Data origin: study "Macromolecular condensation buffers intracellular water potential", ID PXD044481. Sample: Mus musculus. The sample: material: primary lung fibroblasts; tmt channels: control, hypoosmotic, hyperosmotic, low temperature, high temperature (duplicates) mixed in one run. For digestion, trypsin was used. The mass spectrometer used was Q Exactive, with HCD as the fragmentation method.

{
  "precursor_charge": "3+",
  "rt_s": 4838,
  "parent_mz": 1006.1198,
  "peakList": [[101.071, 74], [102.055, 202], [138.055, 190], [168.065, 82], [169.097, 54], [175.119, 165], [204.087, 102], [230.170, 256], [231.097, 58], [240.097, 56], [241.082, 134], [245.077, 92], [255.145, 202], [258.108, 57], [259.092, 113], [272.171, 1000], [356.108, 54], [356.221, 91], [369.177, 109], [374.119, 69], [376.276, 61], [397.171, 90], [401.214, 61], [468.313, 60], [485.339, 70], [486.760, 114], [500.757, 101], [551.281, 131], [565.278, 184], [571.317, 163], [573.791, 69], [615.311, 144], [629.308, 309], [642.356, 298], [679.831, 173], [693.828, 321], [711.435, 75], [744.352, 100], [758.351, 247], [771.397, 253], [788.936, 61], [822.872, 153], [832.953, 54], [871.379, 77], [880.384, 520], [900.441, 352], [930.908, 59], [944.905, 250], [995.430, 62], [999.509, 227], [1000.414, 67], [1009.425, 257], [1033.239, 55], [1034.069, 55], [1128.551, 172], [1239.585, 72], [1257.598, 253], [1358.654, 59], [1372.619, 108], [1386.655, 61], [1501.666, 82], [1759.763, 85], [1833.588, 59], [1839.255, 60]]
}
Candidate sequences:
#1 (+229.16)-VRPEC(+57.02)EEQEEEDEEVEEAGLEPR	99%
Modifications: a TMT 6/10/11-plex tag on the N-terminus and carbamidomethylation on C5 | Theoretical neutral mass: 3015.3454 Da | Intensity explained: 79% | Protein: NAC-alpha domain-containing protein 1 (Nacad, Q5SWP3) | Protein positions: 1446-1468 | Organism: Mus musculus | Measured neutral mass: 3015.338 Da
Fragment ions: 272.17 y2 | 880.38 b12^2+ | 900.44 y8 | 693.83 b9^2+ | 629.31 b8^2+ | 642.36 y6 | 1009.43 b14^2+ | 230.17 whole tag | 771.40 y7 | 1257.60 b8 | 944.91 b13^2+ | 758.35 b10^2+ | 999.51 y9 | 102.06 Imm-E | 255.15 y2-NH3 | 565.28 b7^2+ | 1128.55 y10 | 175.12 y1 | 571.32 y5 | 822.87 b11^2+ | 241.08 int EE-H2O | 259.09 int EE | 1372.62 y12 | 500.76 b6^2+ | 245.08 int ED | 356.22 b4^2+ | 1759.76 b12 | 1501.67 y13 | 871.38 b12-H2O^2+ | 711.44 b4 | 101.07 Imm-Q | 485.34 b2 | 374.12 int EED | 1000.41 b14-H2O^2+ | 401.21 y3 | 1386.66 b9 | 468.31 b2-NH3 | 1358.65 a9 | 231.10 int EE-CO | 258.11 int EQ | 240.10 int EQ-H2O | 356.11 int EED-H2O